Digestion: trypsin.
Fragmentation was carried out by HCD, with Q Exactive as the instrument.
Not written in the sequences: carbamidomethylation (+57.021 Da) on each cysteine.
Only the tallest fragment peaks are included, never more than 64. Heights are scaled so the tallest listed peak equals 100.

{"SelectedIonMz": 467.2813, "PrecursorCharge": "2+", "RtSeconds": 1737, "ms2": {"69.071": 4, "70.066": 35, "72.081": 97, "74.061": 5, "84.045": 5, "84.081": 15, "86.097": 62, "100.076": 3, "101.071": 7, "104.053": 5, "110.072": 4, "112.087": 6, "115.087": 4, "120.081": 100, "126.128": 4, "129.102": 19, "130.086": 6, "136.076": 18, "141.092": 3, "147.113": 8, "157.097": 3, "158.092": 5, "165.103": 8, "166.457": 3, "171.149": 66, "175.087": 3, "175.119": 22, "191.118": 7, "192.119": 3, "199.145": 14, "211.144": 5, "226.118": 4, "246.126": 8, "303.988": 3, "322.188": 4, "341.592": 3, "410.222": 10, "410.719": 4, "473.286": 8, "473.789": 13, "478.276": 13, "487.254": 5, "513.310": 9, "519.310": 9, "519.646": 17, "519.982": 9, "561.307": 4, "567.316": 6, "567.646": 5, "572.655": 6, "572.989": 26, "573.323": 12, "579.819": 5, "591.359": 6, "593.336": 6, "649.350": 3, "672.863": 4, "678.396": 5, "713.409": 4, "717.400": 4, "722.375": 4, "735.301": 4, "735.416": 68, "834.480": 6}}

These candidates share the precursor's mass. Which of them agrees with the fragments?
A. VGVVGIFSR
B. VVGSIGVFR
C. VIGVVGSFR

Pick B, VVGSIGVFR. The b and y ions that match come to 4 for A, 9 for B and 3 for C.

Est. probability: 0.99
Identified fragments:
120.081	immonium F
72.081	immonium V
735.416	y7
171.149	a2
86.097	immonium L/I
175.119	y1
129.102	int. VG-CO
199.145	b2
478.276	y4
513.310	b6
834.480	y8
112.087	immonium R-NH3
591.359	y5
678.396	y6
158.092	y1-NH3
717.400	y7-H2O
322.188	y2
157.097	int. VG